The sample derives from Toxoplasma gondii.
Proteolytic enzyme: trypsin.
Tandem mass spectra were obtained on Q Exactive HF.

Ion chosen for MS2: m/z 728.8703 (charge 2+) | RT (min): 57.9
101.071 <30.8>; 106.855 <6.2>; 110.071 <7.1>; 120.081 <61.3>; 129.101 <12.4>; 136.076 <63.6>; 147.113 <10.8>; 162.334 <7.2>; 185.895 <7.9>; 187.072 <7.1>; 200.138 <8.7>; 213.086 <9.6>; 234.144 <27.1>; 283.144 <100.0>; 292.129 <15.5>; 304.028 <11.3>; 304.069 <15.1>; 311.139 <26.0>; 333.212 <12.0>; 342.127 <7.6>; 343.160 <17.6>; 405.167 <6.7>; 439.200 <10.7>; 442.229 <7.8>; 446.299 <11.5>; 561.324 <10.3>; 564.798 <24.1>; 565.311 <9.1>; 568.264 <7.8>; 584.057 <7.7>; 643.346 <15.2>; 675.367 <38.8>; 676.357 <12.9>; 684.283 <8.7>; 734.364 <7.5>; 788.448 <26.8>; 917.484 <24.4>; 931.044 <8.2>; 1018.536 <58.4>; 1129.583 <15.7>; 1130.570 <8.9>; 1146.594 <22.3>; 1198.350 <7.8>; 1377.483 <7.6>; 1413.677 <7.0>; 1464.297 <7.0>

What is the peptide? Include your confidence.
1. FYQTEINDLVSK (prob. 0.99)

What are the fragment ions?
283.144 a2; 136.076 Imm-Y; 120.081 Imm-F; 1018.536 y9; 675.367 y6; 101.071 Imm-Q; 234.144 y2; 788.448 y7; 311.139 b2; 917.484 y8; 564.798 y10-H2O++; 1146.594 y10; 343.160 internal IND; 1129.583 y10-NH3; 292.129 internal YQ; 129.101 y1-H2O; 333.212 y3; 446.299 y4; 147.113 y1; 439.200 b3; 561.324 y5; 442.229 internal NDLV

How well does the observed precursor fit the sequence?
The calculated m/z equals 728.8696; accordingly, the error equals +1.0 ppm.

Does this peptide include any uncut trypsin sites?
No site was missed.

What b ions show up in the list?
b2 and b3.